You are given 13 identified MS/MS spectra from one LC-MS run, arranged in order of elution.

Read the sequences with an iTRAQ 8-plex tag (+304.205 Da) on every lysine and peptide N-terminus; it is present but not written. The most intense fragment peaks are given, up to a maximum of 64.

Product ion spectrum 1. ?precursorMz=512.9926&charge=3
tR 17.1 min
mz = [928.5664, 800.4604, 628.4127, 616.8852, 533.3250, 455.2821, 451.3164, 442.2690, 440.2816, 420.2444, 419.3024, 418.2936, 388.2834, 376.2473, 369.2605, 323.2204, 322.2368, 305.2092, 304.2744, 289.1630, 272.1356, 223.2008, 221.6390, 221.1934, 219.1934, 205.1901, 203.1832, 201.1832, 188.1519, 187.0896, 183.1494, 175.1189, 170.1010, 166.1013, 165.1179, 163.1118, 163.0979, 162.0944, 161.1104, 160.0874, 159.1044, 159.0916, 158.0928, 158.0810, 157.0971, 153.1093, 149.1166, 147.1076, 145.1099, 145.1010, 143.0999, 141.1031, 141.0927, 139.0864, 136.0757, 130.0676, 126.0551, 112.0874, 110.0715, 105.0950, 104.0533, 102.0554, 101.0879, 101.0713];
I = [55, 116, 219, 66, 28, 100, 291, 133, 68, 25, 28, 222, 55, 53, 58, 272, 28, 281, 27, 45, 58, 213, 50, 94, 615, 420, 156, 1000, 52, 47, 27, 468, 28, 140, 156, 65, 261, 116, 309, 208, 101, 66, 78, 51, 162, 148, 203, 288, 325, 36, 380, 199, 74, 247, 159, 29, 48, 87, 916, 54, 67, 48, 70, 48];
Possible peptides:
  KGDLLLNR | highly likely, 90%
PTMs: only the fixed ones; Error: -3.2 ppm; Share of listed intensity explained: 12%; Cleavages seen: 4 of 7; Precursor neutral mass: 1535.956 Da
Marked peaks: R-NH3 immonium 112.0874; y1-NH3 158.0928; y1 175.1189; y2-NH3 272.1356; y2 289.1630; b1 2+ 369.2605; b3 2+ 455.2821; y5 628.4127; y7 800.4604

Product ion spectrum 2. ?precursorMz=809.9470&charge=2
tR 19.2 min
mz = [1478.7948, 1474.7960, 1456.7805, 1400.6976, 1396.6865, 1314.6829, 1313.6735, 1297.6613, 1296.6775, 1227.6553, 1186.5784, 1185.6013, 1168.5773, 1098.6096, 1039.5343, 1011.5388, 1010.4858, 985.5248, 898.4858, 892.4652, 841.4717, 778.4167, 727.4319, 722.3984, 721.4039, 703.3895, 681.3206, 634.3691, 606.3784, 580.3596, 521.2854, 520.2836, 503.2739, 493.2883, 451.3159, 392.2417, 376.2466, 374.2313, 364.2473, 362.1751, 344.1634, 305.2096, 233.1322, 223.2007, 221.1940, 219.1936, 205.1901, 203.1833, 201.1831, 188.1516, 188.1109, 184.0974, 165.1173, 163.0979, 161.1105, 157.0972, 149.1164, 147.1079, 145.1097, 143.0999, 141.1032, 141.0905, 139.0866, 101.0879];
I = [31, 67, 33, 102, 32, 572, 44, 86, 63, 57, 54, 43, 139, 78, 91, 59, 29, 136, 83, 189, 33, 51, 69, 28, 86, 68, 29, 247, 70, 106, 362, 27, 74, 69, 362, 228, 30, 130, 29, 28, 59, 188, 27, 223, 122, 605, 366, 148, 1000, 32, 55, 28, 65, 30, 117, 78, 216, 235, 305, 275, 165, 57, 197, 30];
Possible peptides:
  SELSGNFEK | almost certain, 99%
PTMs: only the fixed ones; Error: -1.8 ppm; Share of listed intensity explained: 33%; Cleavages seen: 8 of 8; Precursor neutral mass: 1617.879 Da
Marked peaks: cleaved tag 305.2096; a1 364.2473; b1 392.2417; y1 451.3159; a2 493.2883; b2-H2O 503.2739; b2 521.2854; y2 580.3596; a3 606.3784; b3 634.3691; b4-H2O 703.3895; b4 721.4039; y3 727.4319; b5 778.4167; y4 841.4717; b6 892.4652; y5 898.4858; y6 985.5248; a7 1011.5388; b7 1039.5343; y7 1098.6096; b8 1168.5773; y8 1227.6553

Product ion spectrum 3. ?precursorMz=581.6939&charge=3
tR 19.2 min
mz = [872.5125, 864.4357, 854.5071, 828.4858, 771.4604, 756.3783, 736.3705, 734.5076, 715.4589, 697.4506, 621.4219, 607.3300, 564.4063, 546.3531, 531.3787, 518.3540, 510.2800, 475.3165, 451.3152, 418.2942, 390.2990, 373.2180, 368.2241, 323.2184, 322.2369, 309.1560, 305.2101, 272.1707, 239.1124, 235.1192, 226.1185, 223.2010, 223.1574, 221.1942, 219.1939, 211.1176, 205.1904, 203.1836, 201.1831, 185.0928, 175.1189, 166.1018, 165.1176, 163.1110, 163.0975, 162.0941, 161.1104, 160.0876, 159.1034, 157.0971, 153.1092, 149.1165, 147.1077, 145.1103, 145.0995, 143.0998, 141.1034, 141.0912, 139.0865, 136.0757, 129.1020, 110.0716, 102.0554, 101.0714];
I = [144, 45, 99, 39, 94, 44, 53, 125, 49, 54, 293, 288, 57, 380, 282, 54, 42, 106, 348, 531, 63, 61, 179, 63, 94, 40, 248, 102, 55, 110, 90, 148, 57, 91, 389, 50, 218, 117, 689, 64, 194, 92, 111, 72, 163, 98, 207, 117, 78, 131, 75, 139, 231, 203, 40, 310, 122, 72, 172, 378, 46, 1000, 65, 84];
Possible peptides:
  LGAPQTHIGLK | highly likely, 85%
  LGAPQTHLGLK | less likely, 15%
The sequence fits with Ile and with Leu.
PTMs: only the fixed ones; Error: -3.7 ppm; Share of listed intensity explained: 36%; Cleavages seen: 9 of 10; Precursor neutral mass: 1742.060 Da
Marked peaks for the leading candidate: Q immonium 101.0714; H immonium 110.0716; internal-GAP 226.1185; cleaved tag 305.2101; a1 390.2990; b1 418.2942; y1 451.3152; b2 475.3165; a3 518.3540; b3 546.3531; y2 564.4063; y3 621.4219; y4 734.5076; b5 771.4604; b6-H2O 854.5071; b6 872.5125

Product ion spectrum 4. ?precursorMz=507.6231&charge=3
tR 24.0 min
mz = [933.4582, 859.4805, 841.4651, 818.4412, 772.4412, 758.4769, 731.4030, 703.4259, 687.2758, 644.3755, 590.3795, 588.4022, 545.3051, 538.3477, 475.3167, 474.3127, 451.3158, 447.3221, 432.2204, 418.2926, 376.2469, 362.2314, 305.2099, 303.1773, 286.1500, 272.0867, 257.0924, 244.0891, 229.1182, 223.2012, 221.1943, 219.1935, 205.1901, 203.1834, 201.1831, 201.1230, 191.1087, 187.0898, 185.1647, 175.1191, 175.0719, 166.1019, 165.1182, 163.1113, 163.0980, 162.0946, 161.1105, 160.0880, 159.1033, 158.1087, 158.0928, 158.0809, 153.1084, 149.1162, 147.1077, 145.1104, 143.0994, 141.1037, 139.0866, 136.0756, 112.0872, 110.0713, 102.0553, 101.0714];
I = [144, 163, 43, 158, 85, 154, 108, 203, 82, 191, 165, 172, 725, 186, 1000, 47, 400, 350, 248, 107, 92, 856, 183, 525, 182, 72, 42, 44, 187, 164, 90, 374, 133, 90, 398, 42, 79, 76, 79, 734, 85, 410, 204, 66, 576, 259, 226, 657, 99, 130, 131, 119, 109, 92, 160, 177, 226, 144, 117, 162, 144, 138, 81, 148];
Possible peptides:
  GIIDSSVIEQR | almost certain, 99%
PTMs: only the fixed ones; Error: -2.5 ppm; Share of listed intensity explained: 49%; Cleavages seen: 10 of 10; Precursor neutral mass: 1519.847 Da
Marked peaks: Q immonium 101.0714; E immonium 102.0553; R-NH3 immonium 112.0872; y1-NH3 158.0928; internal-SS 175.0719; y1 175.1191; internal-ID-CO 201.1230; internal-ID 229.1182; y2-NH3 286.1500; y2 303.1773; cleaved tag 305.2099; b1 362.2314; y3 432.2204; a2 447.3221; b2 475.3167; y4 545.3051; b3 588.4022; y5 644.3755; b4 703.4259; y6 731.4030; b5-H2O 772.4412; y7 818.4412; b6-H2O 859.4805; y8 933.4582

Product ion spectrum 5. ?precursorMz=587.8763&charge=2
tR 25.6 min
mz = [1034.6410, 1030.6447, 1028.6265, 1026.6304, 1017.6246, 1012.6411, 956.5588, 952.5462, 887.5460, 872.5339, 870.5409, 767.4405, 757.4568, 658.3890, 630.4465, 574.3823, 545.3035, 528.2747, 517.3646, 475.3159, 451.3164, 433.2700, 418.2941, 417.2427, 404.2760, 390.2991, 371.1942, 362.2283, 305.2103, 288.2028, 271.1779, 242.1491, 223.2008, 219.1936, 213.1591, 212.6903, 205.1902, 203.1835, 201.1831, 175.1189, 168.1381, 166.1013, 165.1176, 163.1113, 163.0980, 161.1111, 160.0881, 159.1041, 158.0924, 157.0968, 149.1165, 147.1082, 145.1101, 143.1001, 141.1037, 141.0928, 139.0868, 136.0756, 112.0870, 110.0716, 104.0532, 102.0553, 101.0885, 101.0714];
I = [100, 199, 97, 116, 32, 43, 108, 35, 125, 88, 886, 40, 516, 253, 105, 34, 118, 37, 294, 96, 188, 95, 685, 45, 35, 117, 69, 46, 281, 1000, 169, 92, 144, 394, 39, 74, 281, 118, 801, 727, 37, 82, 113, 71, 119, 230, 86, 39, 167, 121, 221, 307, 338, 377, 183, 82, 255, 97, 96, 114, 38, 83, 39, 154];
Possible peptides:
  IVLQELR | highly likely, 95%
PTMs: only the fixed ones; Error: -0.7 ppm; Share of listed intensity explained: 43%; Cleavages seen: 6 of 6; Precursor neutral mass: 1173.738 Da
Marked peaks: Q immonium 101.0714; E immonium 102.0553; R-NH3 immonium 112.0870; y1-NH3 158.0924; y1 175.1189; internal-VL 213.1591; internal-LQ 242.1491; y2-NH3 271.1779; y2 288.2028; cleaved tag 305.2103; internal-LQE 371.1942; a1 390.2991; y3 417.2427; b1 418.2941; b2 517.3646; y4-NH3 528.2747; y4 545.3035; b3 630.4465; y5 658.3890; y6 757.4568; b5 887.5460

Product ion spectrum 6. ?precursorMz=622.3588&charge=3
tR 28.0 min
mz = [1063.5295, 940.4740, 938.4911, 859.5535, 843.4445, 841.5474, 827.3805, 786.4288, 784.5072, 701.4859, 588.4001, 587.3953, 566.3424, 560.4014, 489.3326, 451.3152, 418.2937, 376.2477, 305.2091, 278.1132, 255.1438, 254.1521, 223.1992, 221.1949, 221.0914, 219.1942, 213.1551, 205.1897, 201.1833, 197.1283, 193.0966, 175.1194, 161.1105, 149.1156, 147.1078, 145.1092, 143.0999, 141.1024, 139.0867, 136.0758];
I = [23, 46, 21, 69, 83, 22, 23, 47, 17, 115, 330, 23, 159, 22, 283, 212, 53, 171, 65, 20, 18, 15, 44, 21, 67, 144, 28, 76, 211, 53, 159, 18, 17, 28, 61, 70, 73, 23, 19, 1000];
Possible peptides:
  ALVLTGYGGYDK | almost certain, 99%
PTMs: only the fixed ones; Error: -0.5 ppm; Share of listed intensity explained: 72%; Cleavages seen: 10 of 11; Precursor neutral mass: 1864.055 Da
Marked peaks: Y immonium 136.0758; internal-GY-CO 193.0966; internal-GY 221.0914; internal-GYG 278.1132; cleaved tag 305.2091; b1 376.2477; y1 451.3152; b2 489.3326; a3 560.4014; y2 566.3424; b3 588.4001; b4 701.4859; y4 786.4288; b6-H2O 841.5474; y5 843.4445; b6 859.5535; y7 1063.5295

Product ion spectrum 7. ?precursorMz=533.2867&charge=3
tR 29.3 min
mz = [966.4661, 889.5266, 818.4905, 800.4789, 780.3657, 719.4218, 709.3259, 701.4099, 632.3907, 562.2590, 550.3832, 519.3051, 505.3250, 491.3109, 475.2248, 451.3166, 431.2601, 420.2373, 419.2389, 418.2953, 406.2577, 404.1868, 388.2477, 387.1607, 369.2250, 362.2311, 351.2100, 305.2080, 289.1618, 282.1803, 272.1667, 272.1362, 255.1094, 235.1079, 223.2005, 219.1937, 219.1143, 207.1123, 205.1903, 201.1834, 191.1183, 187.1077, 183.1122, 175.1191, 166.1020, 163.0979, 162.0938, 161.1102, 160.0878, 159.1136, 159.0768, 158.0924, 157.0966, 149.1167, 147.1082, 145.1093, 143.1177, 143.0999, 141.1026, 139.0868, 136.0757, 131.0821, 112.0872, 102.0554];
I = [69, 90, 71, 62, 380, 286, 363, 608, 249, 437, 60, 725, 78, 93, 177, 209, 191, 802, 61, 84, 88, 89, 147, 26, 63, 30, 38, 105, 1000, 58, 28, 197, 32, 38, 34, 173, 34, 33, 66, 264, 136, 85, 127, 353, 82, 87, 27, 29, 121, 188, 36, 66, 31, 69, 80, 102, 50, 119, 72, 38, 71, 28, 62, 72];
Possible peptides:
  DVLSVAFSADNR | almost certain, 99%
PTMs: only the fixed ones; Error: -2.0 ppm; Share of listed intensity explained: 69%; Cleavages seen: 11 of 11; Precursor neutral mass: 1596.838 Da
Marked peaks: R-NH3 immonium 112.0872; internal-SA-CO 131.0821; y1-NH3 158.0924; internal-SA 159.0768; internal-SV-CO 159.1136; y1 175.1191; internal-SV 187.1077; internal-AF-CO 191.1183; internal-FS-CO 207.1123; internal-AF 219.1143; internal-FS 235.1079; y2-NH3 272.1362; y2 289.1618; y3-NH3 387.1607; y3 404.1868; b1 420.2373; y4 475.2248; a2 491.3109; b2 519.3051; y5 562.2590; b3 632.3907; b4-H2O 701.4099; y6 709.3259; b4 719.4218; y7 780.3657; b5-H2O 800.4789; b5 818.4905; b6 889.5266; y9 966.4661

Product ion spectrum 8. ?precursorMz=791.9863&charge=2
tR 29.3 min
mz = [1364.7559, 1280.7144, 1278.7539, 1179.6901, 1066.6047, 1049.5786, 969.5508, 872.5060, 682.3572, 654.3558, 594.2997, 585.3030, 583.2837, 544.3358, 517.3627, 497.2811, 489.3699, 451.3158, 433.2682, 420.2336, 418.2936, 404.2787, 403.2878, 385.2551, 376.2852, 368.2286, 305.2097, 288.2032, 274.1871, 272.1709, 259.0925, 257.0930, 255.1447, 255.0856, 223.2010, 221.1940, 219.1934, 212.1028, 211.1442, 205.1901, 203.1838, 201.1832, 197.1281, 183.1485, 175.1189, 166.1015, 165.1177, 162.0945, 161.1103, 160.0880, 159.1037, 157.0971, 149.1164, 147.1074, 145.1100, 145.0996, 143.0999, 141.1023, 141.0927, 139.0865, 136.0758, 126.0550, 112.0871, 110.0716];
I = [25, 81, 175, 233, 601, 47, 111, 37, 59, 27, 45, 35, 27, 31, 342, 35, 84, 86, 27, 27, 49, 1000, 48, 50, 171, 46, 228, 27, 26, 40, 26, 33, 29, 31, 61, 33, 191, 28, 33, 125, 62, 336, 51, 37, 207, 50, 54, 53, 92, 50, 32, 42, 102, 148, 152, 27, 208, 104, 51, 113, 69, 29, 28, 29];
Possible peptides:
  VLPPPAGYVPIR | almost certain, 99%
PTMs: only the fixed ones; Error: +2.0 ppm; Share of listed intensity explained: 50%; Cleavages seen: 7 of 11; Precursor neutral mass: 1581.958 Da
Marked peaks: R-NH3 immonium 112.0871; Y immonium 136.0758; y1 175.1189; internal-LP-CO 183.1485; internal-VP 197.1281; internal-LP 211.1442; y2 288.2032; y3-NH3 368.2286; a1 376.2852; y3 385.2551; b1 404.2787; a2 489.3699; b2 517.3627; internal-PPPAGY 583.2837; internal-PPAGYV 585.3030; y8 872.5060; y9 969.5508; y10-NH3 1049.5786; y10 1066.6047; y11 1179.6901

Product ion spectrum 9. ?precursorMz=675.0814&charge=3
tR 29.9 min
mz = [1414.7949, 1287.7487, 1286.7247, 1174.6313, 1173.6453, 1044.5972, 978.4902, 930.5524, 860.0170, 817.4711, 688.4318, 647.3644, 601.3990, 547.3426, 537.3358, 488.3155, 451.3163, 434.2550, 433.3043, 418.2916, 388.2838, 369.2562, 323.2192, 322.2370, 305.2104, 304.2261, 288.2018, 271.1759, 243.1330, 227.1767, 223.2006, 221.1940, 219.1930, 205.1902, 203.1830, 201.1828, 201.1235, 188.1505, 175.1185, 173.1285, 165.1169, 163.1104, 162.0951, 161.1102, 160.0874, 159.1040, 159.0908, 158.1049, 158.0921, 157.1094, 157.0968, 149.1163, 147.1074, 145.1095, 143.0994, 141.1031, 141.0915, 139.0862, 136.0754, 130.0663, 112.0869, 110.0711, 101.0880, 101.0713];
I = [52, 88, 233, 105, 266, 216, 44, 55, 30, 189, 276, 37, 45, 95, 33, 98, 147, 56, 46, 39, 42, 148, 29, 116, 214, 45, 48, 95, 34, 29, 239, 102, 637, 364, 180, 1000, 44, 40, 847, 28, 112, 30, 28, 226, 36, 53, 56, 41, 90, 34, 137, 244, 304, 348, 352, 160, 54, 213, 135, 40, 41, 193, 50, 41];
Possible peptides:
  KIENLESLSLLR | almost certain, 99%
PTMs: only the fixed ones; Error: -3.7 ppm; Share of listed intensity explained: 32%; Cleavages seen: 10 of 11; Precursor neutral mass: 2022.222 Da
Marked peaks: R-NH3 immonium 112.0869; y1-H2O 157.1094; y1-NH3 158.0921; y1 175.1185; y2-NH3 271.1759; y2 288.2018; cleaved tag 305.2104; b1 2+ 369.2562; y4 488.3155; b4 2+ 547.3426; y5 601.3990; y6 688.4318; y7 817.4711; y8 930.5524; y9 1044.5972; y10 1173.6453; y11 1286.7247

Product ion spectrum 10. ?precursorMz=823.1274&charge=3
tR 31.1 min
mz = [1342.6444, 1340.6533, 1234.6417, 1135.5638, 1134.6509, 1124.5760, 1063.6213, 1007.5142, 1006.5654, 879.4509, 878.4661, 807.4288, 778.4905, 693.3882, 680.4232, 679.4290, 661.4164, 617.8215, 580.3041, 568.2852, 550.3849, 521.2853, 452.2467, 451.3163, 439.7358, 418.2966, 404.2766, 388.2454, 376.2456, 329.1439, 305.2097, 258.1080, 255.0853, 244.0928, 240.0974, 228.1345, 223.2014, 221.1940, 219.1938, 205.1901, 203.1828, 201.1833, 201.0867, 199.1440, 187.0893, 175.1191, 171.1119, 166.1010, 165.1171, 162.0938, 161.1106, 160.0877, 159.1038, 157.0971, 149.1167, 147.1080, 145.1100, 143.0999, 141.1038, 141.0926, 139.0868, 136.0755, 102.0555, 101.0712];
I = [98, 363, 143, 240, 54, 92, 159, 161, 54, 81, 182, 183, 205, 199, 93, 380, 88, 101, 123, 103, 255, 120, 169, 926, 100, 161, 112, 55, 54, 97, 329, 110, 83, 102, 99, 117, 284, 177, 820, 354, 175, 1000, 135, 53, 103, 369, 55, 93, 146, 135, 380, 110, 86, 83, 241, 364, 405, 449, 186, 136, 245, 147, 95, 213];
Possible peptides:
  M[Oxidation]QINAEQVVAGDLVEVK | almost certain, 99%
PTMs: oxidation on M1; Error: -0.4 ppm; Share of listed intensity explained: 34%; Cleavages seen: 14 of 16; Precursor neutral mass: 2466.360 Da
Marked peaks: Q immonium 101.0712; E immonium 102.0555; internal-VAG 228.1345; internal-AGD 244.0928; cleaved tag 305.2097; internal-AEQ 329.1439; y1 451.3163; b1 452.2467; y2 550.3849; b2 580.3041; y3-H2O 661.4164; y3 679.4290; b3 693.3882; y4 778.4905; b4 807.4288; b5 878.4661; b6 1007.5142; y7 1063.6213; y8 1134.6509; b7 1135.5638; b8 1234.6417

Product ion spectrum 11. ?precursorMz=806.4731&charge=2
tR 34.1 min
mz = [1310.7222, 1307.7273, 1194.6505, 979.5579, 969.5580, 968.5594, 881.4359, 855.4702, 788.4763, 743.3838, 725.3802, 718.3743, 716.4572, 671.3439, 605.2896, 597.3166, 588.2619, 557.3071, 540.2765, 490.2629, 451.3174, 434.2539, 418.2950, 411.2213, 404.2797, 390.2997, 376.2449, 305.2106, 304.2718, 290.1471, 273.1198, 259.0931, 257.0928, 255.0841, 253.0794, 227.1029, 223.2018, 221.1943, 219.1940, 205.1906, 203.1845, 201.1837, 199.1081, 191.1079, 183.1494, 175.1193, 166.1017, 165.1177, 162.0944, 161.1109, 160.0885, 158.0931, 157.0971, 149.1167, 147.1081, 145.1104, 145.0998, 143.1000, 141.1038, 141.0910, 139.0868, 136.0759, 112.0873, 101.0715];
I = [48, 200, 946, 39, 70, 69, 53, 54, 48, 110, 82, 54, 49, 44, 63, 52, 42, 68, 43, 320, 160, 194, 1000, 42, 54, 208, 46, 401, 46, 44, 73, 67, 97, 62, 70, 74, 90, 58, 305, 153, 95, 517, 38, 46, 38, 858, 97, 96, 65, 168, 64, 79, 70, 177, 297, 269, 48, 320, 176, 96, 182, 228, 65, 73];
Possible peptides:
  IPELAINPLGDR | almost certain, 99%
PTMs: only the fixed ones; Error: +1.1 ppm; Share of listed intensity explained: 41%; Cleavages seen: 7 of 11; Precursor neutral mass: 1610.932 Da
Marked peaks: R-NH3 immonium 112.0873; y1-NH3 158.0931; y1 175.1193; y2-NH3 273.1198; y2 290.1471; cleaved tag 305.2106; a1 390.2997; b1 418.2950; y5-NH3 540.2765; y5 557.3071; y6 671.3439; y8 855.4702; y9 968.5594; y9 M+1 969.5580; y11 1194.6505

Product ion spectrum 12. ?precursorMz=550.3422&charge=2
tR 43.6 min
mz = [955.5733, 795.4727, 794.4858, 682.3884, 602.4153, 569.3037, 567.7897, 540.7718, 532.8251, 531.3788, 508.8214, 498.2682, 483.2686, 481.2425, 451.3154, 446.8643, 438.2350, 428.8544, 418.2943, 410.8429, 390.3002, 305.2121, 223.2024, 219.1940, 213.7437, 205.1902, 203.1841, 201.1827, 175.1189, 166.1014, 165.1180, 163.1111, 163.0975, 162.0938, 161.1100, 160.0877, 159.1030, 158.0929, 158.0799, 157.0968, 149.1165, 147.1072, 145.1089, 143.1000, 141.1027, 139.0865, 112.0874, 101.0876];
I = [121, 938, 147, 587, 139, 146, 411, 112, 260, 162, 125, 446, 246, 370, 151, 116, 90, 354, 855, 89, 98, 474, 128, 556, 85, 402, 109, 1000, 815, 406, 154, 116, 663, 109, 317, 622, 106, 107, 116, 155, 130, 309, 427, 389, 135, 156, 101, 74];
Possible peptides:
  IIAPPER | highly likely, 95%
PTMs: only the fixed ones; Error: -0.5 ppm; Share of listed intensity explained: 30%; Cleavages seen: 4 of 6; Precursor neutral mass: 1098.670 Da
Marked peaks: R-NH3 immonium 112.0874; y1-NH3 158.0929; y1 175.1189; cleaved tag 305.2121; a1 390.3002; b1 418.2943; y4-NH3 481.2425; y4 498.2682; b2 531.3788; y5 569.3037; b3 602.4153; y6 682.3884

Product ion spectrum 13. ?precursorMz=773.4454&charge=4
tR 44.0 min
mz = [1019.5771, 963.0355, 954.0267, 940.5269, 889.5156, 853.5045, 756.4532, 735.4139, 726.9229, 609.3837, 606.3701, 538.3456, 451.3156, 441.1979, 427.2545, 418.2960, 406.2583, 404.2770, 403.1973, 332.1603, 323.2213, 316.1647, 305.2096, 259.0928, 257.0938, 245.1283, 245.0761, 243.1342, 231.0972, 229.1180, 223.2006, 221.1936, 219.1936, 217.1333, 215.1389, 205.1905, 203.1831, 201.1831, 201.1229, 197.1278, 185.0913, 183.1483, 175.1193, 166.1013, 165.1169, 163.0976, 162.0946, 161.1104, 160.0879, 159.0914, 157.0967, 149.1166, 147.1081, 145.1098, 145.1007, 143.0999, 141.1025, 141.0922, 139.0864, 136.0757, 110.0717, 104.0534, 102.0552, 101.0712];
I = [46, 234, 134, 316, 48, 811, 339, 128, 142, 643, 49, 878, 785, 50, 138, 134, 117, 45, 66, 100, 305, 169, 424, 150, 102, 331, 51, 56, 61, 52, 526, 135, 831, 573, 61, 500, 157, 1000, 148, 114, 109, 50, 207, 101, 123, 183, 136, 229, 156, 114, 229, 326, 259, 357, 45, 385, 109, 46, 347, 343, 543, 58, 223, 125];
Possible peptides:
  TSLEGKIDELTELLSPFASK | almost certain, 99%
PTMs: only the fixed ones; Error: -3.3 ppm; Share of listed intensity explained: 37%; Cleavages seen: 12 of 19; Precursor neutral mass: 3089.752 Da
Marked peaks: E immonium 102.0552; cleaved tag 305.2096; internal-PFA 316.1647; internal-SPF 332.1603; internal-SPFA 403.1973; b1 406.2583; y5 2+ 427.2545; y1 451.3156; y2 538.3456; b3 606.3701; y3 609.3837; b8 2+ 726.9229; b4 735.4139; y4 756.4532; y5 853.5045; b11-H2O 2+ 889.5156; y6 940.5269; b12-H2O 2+ 954.0267; b12 2+ 963.0355; b13 2+ 1019.5771

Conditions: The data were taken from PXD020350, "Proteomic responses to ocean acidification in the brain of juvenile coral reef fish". Sample from Acanthochromis polyacanthus. The study examines how elevated CO2 (short-term, long-term developmental and inter-generational exposure) affects the brain proteome of 5-week-old juvenile spiny damselfish whose parents were either behaviourally sensitive or tolerant to elevated CO2. Pools of three brains per treatment and parental phenotype were labelled with iTRAQ 8-plex, giving two experiments (two family lines) each mixing four CO2 treatments for two parental phenotypes. Recorded for this sample: material: whole brain; time: juvenile, 5 weeks old; extract: protein, tryptic peptides, SCX fractionated; mixed channels: control and elevated CO2 (short-term, long-term, inter-generational) for sensitive and tolerant parental phenotypes. The protein sample was treated with trypsin for digestion. These spectra were measured on Q Exactive HF.